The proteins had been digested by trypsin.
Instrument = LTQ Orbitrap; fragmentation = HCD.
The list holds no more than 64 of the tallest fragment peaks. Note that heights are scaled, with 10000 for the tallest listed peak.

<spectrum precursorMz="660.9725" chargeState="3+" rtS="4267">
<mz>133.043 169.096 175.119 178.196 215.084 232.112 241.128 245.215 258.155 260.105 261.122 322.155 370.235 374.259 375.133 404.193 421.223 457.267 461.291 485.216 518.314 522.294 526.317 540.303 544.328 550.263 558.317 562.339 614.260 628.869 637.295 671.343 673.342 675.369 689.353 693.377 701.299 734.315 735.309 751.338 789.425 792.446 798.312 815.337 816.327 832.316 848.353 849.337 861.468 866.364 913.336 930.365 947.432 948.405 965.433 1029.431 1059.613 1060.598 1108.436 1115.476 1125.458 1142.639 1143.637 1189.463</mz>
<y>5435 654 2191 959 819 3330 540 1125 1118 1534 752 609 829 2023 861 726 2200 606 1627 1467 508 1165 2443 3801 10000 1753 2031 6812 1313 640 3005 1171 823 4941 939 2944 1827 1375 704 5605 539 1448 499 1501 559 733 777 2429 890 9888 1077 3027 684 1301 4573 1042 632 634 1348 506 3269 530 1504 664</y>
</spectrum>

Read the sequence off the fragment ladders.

Given a precursor m/z of 660.9725 and a charge of 3+, the neutral mass equals 1979.896 Da.

y series, C-terminal end first, starting from the mass of water plus a proton (19.018):
y1 175.119: +156.101 = R
y2 322.155: +147.036 = M(+15.99)
y3 485.216: +163.061 = Y
y4 614.260: +129.044 = E
y5 701.299: +87.039 = S
y6 815.337: +114.038 = N
y7 930.365: +115.028 = D
y8 1029.431: +99.066 = V
y9 1189.463: +160.032 = C(+57.02)
The last y ion falls 791.44 short of MH+, which corresponds to a gap (residues unknown)

b ladder (N-terminus first), start = proton (1.007):
b? 245.215: +244.208 = a gap (residues unknown)
b? 374.259: +129.044 = E
b? 461.291: +87.032 = S
b? 562.339: +101.048 = T
b? 693.377: +131.038 = M
b? 792.446: +99.069 = V

These singly charged ions give only part of the sequence: [244.208 Da]ESTMVC(cam)VDNSEYM(ox)R.

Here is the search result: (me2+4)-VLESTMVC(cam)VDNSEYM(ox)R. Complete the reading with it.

(me2+4)-VL accounts for the 244.208 gap (calc. 244.209).
Its calculated mass is 1979.894 Da, and the precursor gives 1979.896.

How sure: 90%
Ions assigned: 175.119 [y1], 322.155 [y2], 485.216 [y3], 614.260 [y4], 701.299 [y5], 815.337 [y6], 930.365 [y7], 1029.431 [y8], 1189.463 [y9], 245.215 [b2], 374.259 [b3], 461.291 [b4], 562.339 [b5], 693.377 [b6], 792.446 [b7], 258.155 [y2-CH4SO], 550.263 [y4-CH4SO], 637.295 [y5-CH4SO], 751.338 [y6-CH4SO], 798.312 [y6-NH3], 866.364 [y7-CH4SO], 913.336 [y7-NH3], 965.433 [y8-CH4SO], 1125.458 [y9-CH4SO], 544.328 [b5-H2O], 675.369 [b6-H2O], 375.133 [internal-C(cam)VD], 133.043 [imm. C(cam)]